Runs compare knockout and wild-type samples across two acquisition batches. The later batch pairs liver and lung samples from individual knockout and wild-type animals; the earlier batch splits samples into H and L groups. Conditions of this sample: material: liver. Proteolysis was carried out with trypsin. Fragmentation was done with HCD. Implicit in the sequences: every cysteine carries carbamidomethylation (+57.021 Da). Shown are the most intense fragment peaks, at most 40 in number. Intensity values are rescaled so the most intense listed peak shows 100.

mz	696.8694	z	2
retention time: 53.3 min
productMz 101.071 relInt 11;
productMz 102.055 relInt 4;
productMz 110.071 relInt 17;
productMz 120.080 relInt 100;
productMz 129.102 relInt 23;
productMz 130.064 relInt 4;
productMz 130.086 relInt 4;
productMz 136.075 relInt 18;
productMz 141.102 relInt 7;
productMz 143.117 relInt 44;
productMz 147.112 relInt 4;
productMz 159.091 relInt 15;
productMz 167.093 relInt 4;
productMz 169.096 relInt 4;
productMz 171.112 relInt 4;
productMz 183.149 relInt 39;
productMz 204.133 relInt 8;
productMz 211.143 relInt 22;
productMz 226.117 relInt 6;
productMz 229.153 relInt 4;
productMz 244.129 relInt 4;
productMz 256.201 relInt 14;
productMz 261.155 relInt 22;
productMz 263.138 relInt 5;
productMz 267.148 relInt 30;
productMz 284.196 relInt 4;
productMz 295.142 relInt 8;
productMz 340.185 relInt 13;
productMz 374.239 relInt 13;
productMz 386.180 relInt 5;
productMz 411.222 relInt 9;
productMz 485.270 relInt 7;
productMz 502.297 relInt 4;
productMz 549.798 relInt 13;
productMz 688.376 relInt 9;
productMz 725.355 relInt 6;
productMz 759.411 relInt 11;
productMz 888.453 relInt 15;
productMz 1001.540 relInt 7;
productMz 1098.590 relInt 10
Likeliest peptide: unidentified
Precursor neutral mass: 1391.724 Da